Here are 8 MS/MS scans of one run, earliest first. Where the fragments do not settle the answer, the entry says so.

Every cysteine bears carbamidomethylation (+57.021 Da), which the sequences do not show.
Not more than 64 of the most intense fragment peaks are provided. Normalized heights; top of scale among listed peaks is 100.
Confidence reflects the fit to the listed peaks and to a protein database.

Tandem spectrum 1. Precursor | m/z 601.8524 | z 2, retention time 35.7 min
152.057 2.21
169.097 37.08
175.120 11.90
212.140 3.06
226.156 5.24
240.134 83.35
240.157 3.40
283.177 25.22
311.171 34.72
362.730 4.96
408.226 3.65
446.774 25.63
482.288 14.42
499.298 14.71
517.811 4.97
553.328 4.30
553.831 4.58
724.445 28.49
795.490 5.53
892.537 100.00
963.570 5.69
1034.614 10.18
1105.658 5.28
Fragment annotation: y1 175.120; y4 499.298; y6 724.445; y6^2 362.730; y7 795.490; y8 892.537; y8^2 446.774; y9 963.570; y9^2 482.288; y10 1034.614; y10^2 517.811; y11 1105.658; y11^2 553.328; b2 169.097; b3 240.134; b4 311.171; b5 408.226; a3 212.140; a4 283.177; internal-PK 226.156; y11^2 M+1 553.831
Rank 1: PAAAPAPKPQVR (very strong, 99%)
Cleavages seen: 8 of 11
Source protein: Sporulation related protein (SPO2925, Q5LPC3)
Order not fixed by the main ion series: P7-K8, P9-V11

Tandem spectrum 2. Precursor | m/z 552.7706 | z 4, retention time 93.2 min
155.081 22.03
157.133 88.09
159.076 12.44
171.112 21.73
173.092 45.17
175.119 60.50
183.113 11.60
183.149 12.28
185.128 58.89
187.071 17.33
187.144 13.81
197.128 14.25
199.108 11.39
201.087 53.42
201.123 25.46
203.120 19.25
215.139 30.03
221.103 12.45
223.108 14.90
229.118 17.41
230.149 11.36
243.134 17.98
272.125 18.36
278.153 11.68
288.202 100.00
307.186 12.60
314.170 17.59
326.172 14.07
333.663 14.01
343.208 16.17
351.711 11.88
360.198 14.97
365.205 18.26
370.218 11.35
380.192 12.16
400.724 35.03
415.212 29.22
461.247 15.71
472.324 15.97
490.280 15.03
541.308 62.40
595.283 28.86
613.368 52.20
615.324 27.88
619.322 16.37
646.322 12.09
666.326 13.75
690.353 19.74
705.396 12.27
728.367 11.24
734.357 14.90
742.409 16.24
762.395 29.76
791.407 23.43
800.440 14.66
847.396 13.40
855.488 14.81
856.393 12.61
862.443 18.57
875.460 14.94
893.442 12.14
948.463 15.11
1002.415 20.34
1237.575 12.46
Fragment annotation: y2 278.153; y3 415.212; y5 615.324; y6 762.395; y7 893.442; y11 1237.575; b2 185.128; b3 314.170; a2 157.133; internal-AEA 272.125
Rank 1: LAEAIEDTKADGTMFSLHMK (strong, 90%)
Cleavages seen: 8 of 19
Source protein: Isocitrate dehydrogenase [NADP] (icd, Q5LKR6)
Order not fixed by the main ion series: L1-A2, A4-K9, A10-T13, S16-L17, M19-K20

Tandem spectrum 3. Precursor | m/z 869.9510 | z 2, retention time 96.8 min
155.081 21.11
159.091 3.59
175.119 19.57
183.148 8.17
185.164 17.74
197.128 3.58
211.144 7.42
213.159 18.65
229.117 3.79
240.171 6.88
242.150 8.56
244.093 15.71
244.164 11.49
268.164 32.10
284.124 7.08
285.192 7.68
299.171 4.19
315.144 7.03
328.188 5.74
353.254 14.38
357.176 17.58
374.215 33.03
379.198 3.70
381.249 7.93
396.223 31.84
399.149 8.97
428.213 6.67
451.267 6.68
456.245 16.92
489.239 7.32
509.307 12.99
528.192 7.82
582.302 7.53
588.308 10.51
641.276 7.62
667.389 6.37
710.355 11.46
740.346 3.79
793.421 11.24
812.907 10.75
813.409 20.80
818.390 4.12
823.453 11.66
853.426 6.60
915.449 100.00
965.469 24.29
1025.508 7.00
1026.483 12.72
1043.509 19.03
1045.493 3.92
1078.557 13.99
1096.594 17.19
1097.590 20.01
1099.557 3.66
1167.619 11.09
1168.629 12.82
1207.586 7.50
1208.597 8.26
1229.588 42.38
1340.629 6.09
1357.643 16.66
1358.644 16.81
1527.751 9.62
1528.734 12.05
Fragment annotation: y1 175.119; y3 374.215; y4 489.239; y5 588.308; y8 915.449; y9 1043.509; y10 1229.588; y11 1357.643; y13 1527.751; y14^2 812.907; b2 211.144; b3 268.164; b4 381.249; b5 509.307; y9-H2O 1025.508; y9-NH3 1026.483; y11-NH3 1340.629; a2 183.148; a3 240.171; a4 353.254; internal-PG 155.081; internal-EV 229.117; internal-LQ 242.150; internal-GLQ 299.171; internal-QW 315.144; internal-PGLQ 396.223; internal-PGLQW 582.302; internal-PGLQWQ 710.355; imm(W) 159.091; y14^2 M+1 813.409; y11 M+1 1358.644
Rank 1: LPGLQWQPTEVDAQR as its M+1 isotope (very strong, 99%)
Cleavages seen: 11 of 14
Source protein: Methyltransferase (SPO0641, Q5LVQ9)
Order not fixed by the main ion series: P8-E10, A13-Q14

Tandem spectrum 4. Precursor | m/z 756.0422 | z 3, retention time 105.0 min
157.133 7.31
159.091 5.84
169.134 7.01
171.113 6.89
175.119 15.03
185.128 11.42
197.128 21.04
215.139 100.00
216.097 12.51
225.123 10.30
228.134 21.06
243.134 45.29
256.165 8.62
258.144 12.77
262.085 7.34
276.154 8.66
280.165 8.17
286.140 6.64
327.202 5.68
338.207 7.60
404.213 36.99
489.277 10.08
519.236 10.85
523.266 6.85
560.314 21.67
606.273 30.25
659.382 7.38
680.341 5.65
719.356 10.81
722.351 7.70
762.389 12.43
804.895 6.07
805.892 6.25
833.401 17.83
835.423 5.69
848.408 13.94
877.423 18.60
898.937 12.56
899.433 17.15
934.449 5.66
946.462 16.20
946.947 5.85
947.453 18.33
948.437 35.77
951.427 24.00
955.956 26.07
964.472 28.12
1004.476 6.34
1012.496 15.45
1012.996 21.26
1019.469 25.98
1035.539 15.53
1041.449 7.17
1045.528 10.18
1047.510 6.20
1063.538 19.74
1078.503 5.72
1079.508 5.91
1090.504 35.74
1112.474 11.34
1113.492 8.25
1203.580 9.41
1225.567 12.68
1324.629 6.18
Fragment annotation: none made
Rank 1: no reliable match

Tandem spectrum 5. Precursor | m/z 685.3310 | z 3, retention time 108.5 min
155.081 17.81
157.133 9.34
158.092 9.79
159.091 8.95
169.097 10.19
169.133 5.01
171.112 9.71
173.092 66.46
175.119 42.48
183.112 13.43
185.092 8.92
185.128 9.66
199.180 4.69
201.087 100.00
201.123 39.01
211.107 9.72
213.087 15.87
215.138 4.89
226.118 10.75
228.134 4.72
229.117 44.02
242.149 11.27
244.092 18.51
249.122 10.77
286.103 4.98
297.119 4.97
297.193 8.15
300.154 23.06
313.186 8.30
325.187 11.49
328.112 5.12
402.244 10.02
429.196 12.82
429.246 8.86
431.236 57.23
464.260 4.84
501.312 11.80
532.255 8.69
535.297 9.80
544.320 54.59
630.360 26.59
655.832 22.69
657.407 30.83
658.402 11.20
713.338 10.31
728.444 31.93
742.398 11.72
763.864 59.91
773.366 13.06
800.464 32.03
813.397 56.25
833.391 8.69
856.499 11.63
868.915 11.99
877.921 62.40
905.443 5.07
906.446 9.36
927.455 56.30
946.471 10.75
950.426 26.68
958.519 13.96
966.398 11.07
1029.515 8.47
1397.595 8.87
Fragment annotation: y1 175.119; y4 431.236; y5 544.320; y6 657.407; y7 728.444; y8 856.499; y12^2 655.832; y13^2 713.338; y14^2 763.864; y15^2 813.397; y16^2 877.921; y17^2 927.455; b2 201.087; b3 300.154; b4 429.196; b9 966.398; b13 1397.595; y1-NH3 158.092; y16-H2O^2 868.915; a2 173.092; internal-AI-CO 157.133; internal-LG 171.112; internal-VT-H2O 183.112; internal-AI 185.128; internal-VT 201.123; internal-EV-H2O 211.107; internal-EV 229.117; internal-QAI 313.186
Rank 1: AEVEVTDAEMTQAILGQAR, carrying a sodium ion in place of a proton (+21.982 Da) at an undetermined site (strong, 90%)
Source protein: Trigger factor (tig, Q5LR43)

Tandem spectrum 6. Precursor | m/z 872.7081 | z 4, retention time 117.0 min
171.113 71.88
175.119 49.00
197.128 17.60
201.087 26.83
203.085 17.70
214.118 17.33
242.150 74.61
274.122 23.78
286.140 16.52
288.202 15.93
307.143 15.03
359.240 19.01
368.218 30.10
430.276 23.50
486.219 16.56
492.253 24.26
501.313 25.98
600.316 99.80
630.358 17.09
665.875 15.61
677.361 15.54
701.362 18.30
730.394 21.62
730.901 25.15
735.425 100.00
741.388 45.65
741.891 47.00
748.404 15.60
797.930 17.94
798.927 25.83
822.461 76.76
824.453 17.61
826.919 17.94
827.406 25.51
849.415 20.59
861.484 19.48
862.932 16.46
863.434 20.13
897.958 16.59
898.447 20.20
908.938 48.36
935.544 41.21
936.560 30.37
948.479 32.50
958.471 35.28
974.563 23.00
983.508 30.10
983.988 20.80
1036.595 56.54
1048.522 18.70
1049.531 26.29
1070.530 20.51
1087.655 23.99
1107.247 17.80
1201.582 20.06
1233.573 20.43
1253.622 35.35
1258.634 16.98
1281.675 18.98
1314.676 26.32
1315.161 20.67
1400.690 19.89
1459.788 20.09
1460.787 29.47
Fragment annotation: y1 175.119; y2 288.202; y3 359.240; y4 430.276; y5 501.313; y7 735.425; y7^2 368.218; y8 822.461; y9 935.544; y10 1036.595; y12 1281.675; y16^2 826.919; y18^2 897.958; b2 171.113; b3 242.150; b8 748.404; b9 861.484; b10 974.563; b11 1087.655; b13^2 630.358; b14^2 665.875; b15^2 741.388; b16^2 797.930; y21-H2O^2 1070.530; b8-H2O 730.394; internal-AAA 214.118; internal-LGD 286.140; b15^2 M+1 741.891
Rank 1: AVALGAQHILLGDAEIVAAGGQENMTLSPHAAALR + a sodium ion in place of a proton (+21.982 Da) (site open) (strong, 90%)
Source protein: Acetyl-CoA acetyltransferase (phbA, Q5LXA8)

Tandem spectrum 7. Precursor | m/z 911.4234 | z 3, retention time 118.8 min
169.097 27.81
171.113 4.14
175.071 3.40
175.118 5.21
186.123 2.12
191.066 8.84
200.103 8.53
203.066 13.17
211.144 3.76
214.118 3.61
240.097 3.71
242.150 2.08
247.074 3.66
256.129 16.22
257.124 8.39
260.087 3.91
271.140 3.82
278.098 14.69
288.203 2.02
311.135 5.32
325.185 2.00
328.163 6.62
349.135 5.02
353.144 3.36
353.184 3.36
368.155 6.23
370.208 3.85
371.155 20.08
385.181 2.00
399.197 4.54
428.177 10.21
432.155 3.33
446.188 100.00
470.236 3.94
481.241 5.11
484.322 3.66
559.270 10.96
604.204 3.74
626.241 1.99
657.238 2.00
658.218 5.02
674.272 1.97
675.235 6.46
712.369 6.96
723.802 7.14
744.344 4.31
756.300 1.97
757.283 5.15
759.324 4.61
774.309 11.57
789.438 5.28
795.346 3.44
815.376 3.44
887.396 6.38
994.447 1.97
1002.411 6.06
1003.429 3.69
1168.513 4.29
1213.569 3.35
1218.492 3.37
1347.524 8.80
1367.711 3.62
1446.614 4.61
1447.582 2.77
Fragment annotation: y2 191.066; y3 278.098; y4 349.135; b2 247.074; b4 432.155; b6 604.204; b7 675.235; b8 774.309; b9 887.396; b10 1002.411; b12 1218.492; b13 1347.524; b14 1446.614; y3-H2O 260.087; b7-H2O 657.238; b7-NH3 658.218; b8-H2O 756.300; b8-NH3 757.283; internal-AAA 214.118; internal-VAA 242.150; internal-QAG 257.124; internal-AAQ 271.140; internal-AQQ 328.163; internal-QAGL 370.208; internal-QQAG 385.181; internal-AAQQ 399.197
Rank 1: MDANGDAVLDSEEVAAAQQAGLLP(+15.99)ASDG as its M+1 isotope (strong, 90%)
Cleavages seen: 13 of 27
Source protein: EF-hand domain-containing protein (SPO2135, Q5LRJ2)
Order not fixed by the main ion series: M1-D2, A3-N4, G5-D6, S11-E12, A15-P24, D27-G28

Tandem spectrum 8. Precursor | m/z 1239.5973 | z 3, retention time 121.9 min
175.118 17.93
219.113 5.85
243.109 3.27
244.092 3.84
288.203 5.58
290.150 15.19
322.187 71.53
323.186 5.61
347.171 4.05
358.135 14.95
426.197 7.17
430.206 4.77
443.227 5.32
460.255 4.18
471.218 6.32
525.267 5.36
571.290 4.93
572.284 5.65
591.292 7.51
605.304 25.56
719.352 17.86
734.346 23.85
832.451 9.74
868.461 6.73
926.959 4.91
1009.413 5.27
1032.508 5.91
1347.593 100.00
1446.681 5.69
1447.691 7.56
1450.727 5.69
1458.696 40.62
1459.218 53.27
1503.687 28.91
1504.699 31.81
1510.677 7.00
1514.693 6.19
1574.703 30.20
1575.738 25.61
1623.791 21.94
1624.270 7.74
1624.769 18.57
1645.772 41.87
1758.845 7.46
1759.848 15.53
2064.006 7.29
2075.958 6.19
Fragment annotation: y1 175.118; y2 288.203; y7 868.461; y12 1510.677; y27^2 1458.696; b3 244.092; b4 358.135; b5 471.218; a5 443.227
Rank 1: DGANISLEPGGALELSGAPLETIHETCDEVNTHLR as its M+1 isotope (strong, 90%)
Cleavages seen: 8 of 34
Source protein: Glutamate--cysteine ligase (gshA, Q5LMD8)
Order not fixed by the main ion series: D1-A3, S6-E8, P9-I23, H24-D28, E29-H33

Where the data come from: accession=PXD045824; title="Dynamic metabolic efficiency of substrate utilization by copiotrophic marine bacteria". The study's record names Alteromonas macleodii and Ruegeria pomeroyi DSS-3. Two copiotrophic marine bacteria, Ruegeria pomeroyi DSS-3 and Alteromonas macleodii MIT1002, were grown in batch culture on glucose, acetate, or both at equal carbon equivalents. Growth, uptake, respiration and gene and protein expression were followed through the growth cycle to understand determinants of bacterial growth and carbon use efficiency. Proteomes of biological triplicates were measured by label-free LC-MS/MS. Sample conditions: strain: DSS-3; material: cells; medium: acetate. Proteins were digested with trypsin. For these measurements the instrument was Orbitrap Fusion.